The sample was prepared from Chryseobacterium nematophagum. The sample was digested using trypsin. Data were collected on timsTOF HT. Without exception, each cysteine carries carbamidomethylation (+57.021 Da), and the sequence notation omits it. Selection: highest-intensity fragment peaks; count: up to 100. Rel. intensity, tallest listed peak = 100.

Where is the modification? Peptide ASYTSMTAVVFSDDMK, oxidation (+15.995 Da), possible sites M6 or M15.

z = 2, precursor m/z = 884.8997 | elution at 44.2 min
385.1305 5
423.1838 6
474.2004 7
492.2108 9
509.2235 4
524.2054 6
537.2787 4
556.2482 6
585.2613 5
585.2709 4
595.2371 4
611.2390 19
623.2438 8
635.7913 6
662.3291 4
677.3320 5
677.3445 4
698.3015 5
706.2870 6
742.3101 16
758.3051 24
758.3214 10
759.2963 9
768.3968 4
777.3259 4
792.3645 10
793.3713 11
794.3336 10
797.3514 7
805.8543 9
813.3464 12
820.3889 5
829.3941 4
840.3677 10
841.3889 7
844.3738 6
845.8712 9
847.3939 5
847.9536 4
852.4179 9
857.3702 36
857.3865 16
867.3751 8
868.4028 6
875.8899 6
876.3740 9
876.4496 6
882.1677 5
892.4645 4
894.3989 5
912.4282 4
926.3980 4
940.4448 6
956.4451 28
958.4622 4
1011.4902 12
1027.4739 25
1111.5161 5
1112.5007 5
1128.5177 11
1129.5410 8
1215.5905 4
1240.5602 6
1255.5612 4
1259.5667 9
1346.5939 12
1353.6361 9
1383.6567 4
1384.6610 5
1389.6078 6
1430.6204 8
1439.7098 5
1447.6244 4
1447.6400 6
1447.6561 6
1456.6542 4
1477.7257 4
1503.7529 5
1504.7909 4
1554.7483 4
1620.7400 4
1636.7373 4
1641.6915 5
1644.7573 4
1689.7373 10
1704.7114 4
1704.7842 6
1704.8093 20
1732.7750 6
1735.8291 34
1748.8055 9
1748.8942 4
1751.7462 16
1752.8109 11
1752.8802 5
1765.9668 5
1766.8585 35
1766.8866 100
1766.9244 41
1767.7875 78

Compatible with y5 at 611.2390, y7 at 857.3702 and y8 at 956.4451: M15. Not compatible: M6. Result: site M15, ASYTSMTAVVFSDDM(ox)K.

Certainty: very high
Matched peaks: 857.3702: y7, 956.4451: y8, 1027.4739: y9, 758.3051: y6, 611.2390: y5, 742.3101: b7, 813.3464: b8, 1346.5939: y12, 1011.4902: b10, 1128.5177: y10, 793.3713: y7-CH4SO, 840.3677: y15-H2O++, 492.2108: b5-H2O, 1259.5667: y11, 876.3740: precursor-NH3++, 805.8543: y14++, 623.2438: b6-H2O, 1430.6204: y13-NH3, 797.3514: y14-NH3++, 524.2054: y4, 875.8899: precursor-H2O++, 423.1838: b4, 556.2482: y10-NH3++, 1447.6400: y13, 1111.5161: y10-NH3, 1384.6610: y13-CH4SO 13C, 894.3989: b9-H2O, 912.4282: b9, 1383.6567: y13-CH4SO